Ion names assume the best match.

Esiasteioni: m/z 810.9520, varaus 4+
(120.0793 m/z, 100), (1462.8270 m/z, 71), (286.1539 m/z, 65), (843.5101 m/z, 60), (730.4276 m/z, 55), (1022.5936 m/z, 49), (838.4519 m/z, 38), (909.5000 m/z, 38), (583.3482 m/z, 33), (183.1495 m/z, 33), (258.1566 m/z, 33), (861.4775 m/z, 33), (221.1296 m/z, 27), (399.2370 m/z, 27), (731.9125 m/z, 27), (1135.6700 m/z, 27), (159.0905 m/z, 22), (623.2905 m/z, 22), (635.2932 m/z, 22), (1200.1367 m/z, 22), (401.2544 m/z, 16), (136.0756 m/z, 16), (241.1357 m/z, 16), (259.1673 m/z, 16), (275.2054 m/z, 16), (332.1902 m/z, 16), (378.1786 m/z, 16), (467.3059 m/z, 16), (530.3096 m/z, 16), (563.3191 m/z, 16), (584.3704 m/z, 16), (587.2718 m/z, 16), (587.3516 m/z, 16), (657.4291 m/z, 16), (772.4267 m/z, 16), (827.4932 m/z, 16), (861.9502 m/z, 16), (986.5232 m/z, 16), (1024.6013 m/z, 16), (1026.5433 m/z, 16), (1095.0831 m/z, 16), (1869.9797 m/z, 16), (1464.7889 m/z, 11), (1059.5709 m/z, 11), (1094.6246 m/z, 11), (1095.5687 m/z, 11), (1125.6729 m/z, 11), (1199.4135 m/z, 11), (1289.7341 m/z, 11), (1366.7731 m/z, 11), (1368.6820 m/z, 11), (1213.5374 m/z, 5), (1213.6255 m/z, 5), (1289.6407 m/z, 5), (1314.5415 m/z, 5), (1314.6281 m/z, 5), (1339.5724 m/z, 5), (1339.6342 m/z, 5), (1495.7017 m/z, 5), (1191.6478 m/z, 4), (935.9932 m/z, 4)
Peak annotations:
120.0793,imm F
136.0756,imm Y
159.0905,imm W
258.1566,a2
275.2054,y2
286.1539,b2
399.2370,b3
730.4276,b6
731.9125,y13(2+)
838.4519,y7
843.5101,b7
861.4775,y15(2+)
909.5000,y8
1022.5936,y9
1135.6700,y10
1462.8270,y13
Call: WVLLAFIPLAFTFVC[Carbamidomethyl]PTEIIAYSEAIKK (confidence 90%)
Modified residues: carbamidomethylation on C15 | Chemical formula: C159H242N32O38S | Monoisotopic mass: 3239.7709 Da | Matched intensity: 52% | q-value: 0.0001 | Precursor neutral mass: 3239.779 Da

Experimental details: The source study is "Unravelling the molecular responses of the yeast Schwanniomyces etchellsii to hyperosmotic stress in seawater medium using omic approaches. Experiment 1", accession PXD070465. Experimental condition: organism: Schwanniomyces etchellsii; strain: CECT 11406; material: yeast cells. The digestion used trypsin. The mass spectrometer used for acquisition was TripleTOF 6600+.